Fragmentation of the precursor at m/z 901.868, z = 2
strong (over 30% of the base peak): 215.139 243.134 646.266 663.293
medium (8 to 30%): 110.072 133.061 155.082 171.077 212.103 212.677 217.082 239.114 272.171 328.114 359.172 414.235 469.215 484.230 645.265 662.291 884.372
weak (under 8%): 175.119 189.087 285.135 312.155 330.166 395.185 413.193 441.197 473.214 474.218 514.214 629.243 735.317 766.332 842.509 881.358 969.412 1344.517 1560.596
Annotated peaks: 133.061 y1 | 469.215 y4 | 735.317 y6 | 969.412 y8 | 1344.517 y11 | 1560.596 y13 | 243.134 b2 | 330.166 b3 | 881.358 y7-NH3 | 312.155 b3-H2O | 441.197 b4-H2O | 215.139 a2 | 110.072 immonium H
Best candidate: LESEMEDAYHEHQAN, 99%
Monoisotopic mass: 1801.7213 Da
Bonds covered: 7 of 14
From protein: Splicing factor, proline- and glutamine-rich (SFPQ, P23246)
Organism: Homo sapiens
Peptide ends: one end was not made by the enzyme

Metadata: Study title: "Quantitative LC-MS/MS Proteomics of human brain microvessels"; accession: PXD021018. Sample species: Homo sapiens. Sample details: material: brain microvessels; extract: tryptic peptides (FASP). The proteins were cleaved with trypsin. Which instrument and fragmentation? Q Exactive HF and HCD.